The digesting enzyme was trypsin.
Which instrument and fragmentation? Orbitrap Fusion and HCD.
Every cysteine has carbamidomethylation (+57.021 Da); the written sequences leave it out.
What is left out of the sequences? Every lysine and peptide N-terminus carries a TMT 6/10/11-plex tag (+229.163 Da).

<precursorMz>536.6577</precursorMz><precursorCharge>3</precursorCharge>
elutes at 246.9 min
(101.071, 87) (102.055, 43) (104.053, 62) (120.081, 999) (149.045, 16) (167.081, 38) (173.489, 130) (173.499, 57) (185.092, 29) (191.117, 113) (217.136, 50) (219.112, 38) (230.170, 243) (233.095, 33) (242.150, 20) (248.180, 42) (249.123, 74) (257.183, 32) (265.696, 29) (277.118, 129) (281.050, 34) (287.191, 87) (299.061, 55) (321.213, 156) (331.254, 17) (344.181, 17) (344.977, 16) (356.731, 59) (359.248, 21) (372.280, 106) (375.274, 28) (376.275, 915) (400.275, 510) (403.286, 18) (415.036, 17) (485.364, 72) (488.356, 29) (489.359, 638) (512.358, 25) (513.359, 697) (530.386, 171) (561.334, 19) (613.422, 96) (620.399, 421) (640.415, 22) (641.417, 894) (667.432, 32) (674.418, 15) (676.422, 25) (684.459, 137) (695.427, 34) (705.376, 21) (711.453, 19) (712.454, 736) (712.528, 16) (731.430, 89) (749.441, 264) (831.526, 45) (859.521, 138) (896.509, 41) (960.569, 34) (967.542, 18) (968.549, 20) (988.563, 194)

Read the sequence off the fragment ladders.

The neutral mass calculated from the precursor m/z 536.6577 and charge 3+ is 1606.951 Da.

In the y series, reading runs from the C-terminus and begins at water plus a proton (19.018):
y1 376.275: +357.257 = K(+229.16)
y2 489.359: +113.084 = L/I
y3 620.399: +131.040 = M
y4 749.441: +129.042 = E
y5 896.509: +147.068 = F
y6 967.542: +71.033 = A
Taking the last y ion from MH+ leaves 640.42 = an unresolved gap

b ladder, read from the N-terminal end, beginning with a proton (1.007):
b1 287.191: +286.184 = G with the terminal +229.16
b2 400.275: +113.084 = L/I
b3 513.359: +113.084 = L/I
b4 641.417: +128.058 = Q
b5 712.454: +71.037 = A
b6 859.521: +147.067 = F
b7 988.563: +129.042 = E
Last b ion to MH+ minus water: 601.38 = an unresolved gap

The peptide matched here is GLLQAFEMLK; its mass is calculated as 1606.952 Da. Caveat: nothing in these steps tells L from I.

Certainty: 99%
Fragment assignments:
- imm. F, 120.081
- y1+, 376.275
- b4+, 641.417
- b5+, 712.454
- b3+, 513.359
- y2+, 489.359
- b2+, 400.275
- y3+, 620.399
- y4+, 749.441
- cleaved tag, 230.170
- b7+, 988.563
- b6+, 859.521
- a5+, 684.459
- int FE, 277.118
- int AF-CO, 191.117
- a2+, 372.280
- a4+, 613.422
- y4-H2O+, 731.430
- b1+, 287.191
- imm. Q, 101.071
- int FE-CO, 249.123
- a3+, 485.364
- imm. M, 104.053
- a6+, 831.526
- imm. E, 102.055
- y5+, 896.509
- int AF, 219.112
- a7+, 960.569
- b5-NH3+, 695.427
- y1-NH3+, 359.248
- int LQ, 242.150
- y6+ iso1, 968.549
- y6+, 967.542